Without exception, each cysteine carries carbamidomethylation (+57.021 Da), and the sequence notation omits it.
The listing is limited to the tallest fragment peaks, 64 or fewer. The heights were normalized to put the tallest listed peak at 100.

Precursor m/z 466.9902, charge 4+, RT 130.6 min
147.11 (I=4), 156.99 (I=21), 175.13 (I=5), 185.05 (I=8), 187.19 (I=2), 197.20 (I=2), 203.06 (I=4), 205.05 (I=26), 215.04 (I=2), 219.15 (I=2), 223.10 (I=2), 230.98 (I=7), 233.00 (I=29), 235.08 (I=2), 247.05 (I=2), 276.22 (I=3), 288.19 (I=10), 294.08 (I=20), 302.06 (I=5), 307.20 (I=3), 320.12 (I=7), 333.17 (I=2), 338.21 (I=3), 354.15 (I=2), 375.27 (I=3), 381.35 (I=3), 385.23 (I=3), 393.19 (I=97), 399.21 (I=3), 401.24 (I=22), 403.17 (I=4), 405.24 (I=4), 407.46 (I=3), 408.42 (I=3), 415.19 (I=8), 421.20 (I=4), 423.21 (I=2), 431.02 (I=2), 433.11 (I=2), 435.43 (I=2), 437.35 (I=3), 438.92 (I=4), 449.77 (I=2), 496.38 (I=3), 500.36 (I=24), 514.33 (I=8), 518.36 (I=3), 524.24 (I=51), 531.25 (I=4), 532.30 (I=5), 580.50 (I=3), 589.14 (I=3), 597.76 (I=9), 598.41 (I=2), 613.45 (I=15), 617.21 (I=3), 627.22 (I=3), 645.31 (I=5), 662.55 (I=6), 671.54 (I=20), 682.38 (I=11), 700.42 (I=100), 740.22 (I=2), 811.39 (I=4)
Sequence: DDATQKPHLTSFMVFK
Match probability: 0.99
Lower-ranked matches: none found
Mods: none
Chemical formula: C84H129N21O25S
Calculated mass: 1863.9189 Da
Precursor error: +6.8 ppm
Matched intensity: 36%
Backbone bonds with an ion: 9 of 15
Peak identities:
| m/z | ion |
|---|---|
| 393.19 | y3 |
| 524.24 | y4 |
| 294.08 | y2 |
| 671.54 | b12²⁺ |
| 597.76 | b11²⁺ |
| 230.98 | b2 |
| 302.06 | b3 |
| 531.25 | b5 |
| 403.17 | b4 |
| 203.06 | a2 |
| 147.11 | y1 |

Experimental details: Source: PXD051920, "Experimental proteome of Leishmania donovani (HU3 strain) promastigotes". The sample is from Leishmania donovani. Conditions of this sample: strain: HU3; material: promastigote cells; time: mid-logarithmic growth phase; medium: RPMI with 10% fetal bovine serum and hemin. Peptides were produced with trypsin as the protease. Tandem mass spectra were obtained on LTQ Orbitrap Velos. Fragment masses are of low resolution, good to about 0.5 m/z.